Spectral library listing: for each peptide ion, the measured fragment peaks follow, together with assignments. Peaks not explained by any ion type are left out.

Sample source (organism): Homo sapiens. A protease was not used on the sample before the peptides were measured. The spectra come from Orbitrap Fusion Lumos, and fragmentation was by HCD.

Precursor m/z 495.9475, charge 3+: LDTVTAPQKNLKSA
145.0969 / 115 (int(TA-CO))
159.0762 / 43 (y2-H2O)
173.0917 / 106 (int(TA))
177.0867 / 185 (y2)
189.0870 / 53 (int(DT-CO))
201.1231 / 880 (a2)
217.0815 / 158 (int(DT))
226.1185 / 122 (int(PQ))
228.1341 / 41 (int(NL))
229.1179 / 669 (b2)
242.1858 / 47 (int(LK))
270.1439 / 91 (int(TAP))
298.1391 / 163 (int(DTV-H2O))
302.1702 / 135 (a3)
305.1815 / 134 (y3)
312.1556 / 124 (b3-H2O)
316.1495 / 43 (int(DTV))
330.1646 / 106 (b3)
354.2128 / 146 (int(PQK))
373.2079 / 43 (int(TVTA))
411.2245 / 55 (b4-H2O)
417.1960 / 78 (int(DTVT))
434.2569 / 73 (y8-H2O++)
443.2605 / 771 (y8++)
468.2573 / 40 (int(PQKN))
478.7780 / 174 (y9++)
484.3238 / 55 (int(KNLK))
489.9418 / 56 (p-H2O+++)
490.2772 / 60 (p-H2O+++ isotope)
512.2739 / 58 (b5-H2O)
520.7943 / 38 (y10-NH3++)
529.3028 / 473 (y10++)
532.3083 / 125 (y5)
578.8370 / 208 (y11++)
581.3396 / 204 (int(PQKNL))
620.3543 / 54 (y12-H2O++)
629.3609 / 442 (y12++)
660.4024 / 114 (y6)
677.8703 / 262 (y13-H2O++)
686.8742 / 423 (y13++)
709.4356 / 372 (int(PQKNLK))
788.4627 / 60 (y7)
867.5033 / 62 (y8-H2O)
885.5144 / 999 (y8)
956.5565 / 230 (y9)
1040.5813 / 67 (y10-NH3)
1050.5568 / 56 (b10-H2O)
1057.5988 / 424 (y10)
1068.5667 / 118 (b10)
Certainty: 99%